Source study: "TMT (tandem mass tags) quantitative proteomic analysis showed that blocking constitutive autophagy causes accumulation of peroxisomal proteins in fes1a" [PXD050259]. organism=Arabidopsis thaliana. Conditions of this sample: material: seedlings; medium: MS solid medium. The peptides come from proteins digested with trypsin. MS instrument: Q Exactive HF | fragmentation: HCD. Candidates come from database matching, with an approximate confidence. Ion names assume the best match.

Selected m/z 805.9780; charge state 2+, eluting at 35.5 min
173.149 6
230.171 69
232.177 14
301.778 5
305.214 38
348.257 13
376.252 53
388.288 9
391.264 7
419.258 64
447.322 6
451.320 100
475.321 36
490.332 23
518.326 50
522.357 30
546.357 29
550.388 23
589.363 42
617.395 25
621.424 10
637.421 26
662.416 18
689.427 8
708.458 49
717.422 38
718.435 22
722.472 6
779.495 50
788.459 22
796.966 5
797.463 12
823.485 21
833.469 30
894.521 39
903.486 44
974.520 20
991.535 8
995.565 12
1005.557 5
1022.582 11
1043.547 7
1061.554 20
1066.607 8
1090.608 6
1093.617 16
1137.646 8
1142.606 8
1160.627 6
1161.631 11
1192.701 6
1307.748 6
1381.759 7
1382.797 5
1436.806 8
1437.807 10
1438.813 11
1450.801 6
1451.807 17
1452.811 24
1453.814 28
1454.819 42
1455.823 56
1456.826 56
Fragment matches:
y1 +K[TMTpro] 451.320
y2 +V 550.388
y3 +S 637.421
y4 +A 708.458
y5 +D 823.485
y6 +A 894.521
y7 +Q 1022.582
y8 +A 1093.617
b1 +[TMTpro]-N 419.258
b2 +V 518.326
b3 +A 589.363
b4 +Q 717.422
b5 +A 788.459
b6 +D 903.486
b7 +A 974.520
b8 +S 1061.554
b9 +V 1160.627
y7-NH3 1005.557
b8-H2O 1043.547
b9-H2O 1142.606
a1 391.264
a2 490.332
a4 689.427
parent-H2O 2+ 796.966
parent-NH3 2+ 797.463
whole tag 305.214
Shortlist: {"[TMTpro]-NVAQADASVK[TMTpro]": 0.90}
Formula: C57[13C]14H121N15[15N]4O22
Theoretical neutral mass: 1609.9285 Da
Mass error: +8.1 ppm
Bond coverage: 9 of 9
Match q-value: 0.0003
Protein's organism: Arabidopsis thaliana